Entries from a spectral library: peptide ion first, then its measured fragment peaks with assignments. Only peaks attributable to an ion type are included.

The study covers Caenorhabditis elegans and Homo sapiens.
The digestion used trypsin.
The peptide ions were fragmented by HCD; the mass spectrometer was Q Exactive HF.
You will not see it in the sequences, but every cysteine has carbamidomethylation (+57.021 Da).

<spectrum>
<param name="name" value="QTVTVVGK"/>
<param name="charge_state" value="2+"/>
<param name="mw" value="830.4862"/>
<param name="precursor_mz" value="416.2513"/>
<productMz>72.081 74.061 84.045 84.081 101.071 129.102 130.087 147.113 173.129 183.114 186.124 187.109 201.124 204.134 212.104 213.088 282.184 300.193 303.203 311.173 402.272 407.246 412.220 413.206 503.318 511.288 602.386</productMz>
<I>83 9 19 31 22 55 18 45 22 7 22 6 29 100 17 8 10 8 63 7 20 34 12 8 46 17 14</I>
<ann>"V immonium" "T immonium" "Q-17 immonium" "K-17 immonium" "a1" "y1-18" "y1-17" "y1" "TV-28 internal" "TV-18 internal" "y2-18" "y2-17" "TV internal" "y2" "b2-18" "b2-17" "VTV-18 internal" "VTV internal" "y3" "b3-18" "y4" "p-18^2+" "b4-18" "b4-17" "y5" "b5-18" "y6"</ann>
</spectrum>
Estimated confidence: very strong

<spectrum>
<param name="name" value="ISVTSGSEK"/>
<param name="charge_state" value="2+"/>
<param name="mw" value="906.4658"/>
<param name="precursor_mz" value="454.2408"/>
<productMz>72.082 84.045 84.081 86.097 102.055 129.103 130.087 147.113 173.129 183.113 201.123 258.145 276.155 363.186 420.208 507.241 608.289 707.360 776.378 794.388</productMz>
<I>25 4 10 100 3 17 5 11 12 3 11 4 6 4 4 8 13 8 3 18</I>
<ann>"V immonium" "E-18 immonium" "K-17 immonium" "L/I immonium" "E immonium" "y1-18" "y1-17" "y1" "a2" "b2-18" "b2" "y2-18" "y2" "y3" "y4" "y5" "y6" "y7" "y8-18" "y8"</ann>
</spectrum>
Estimated confidence: very strong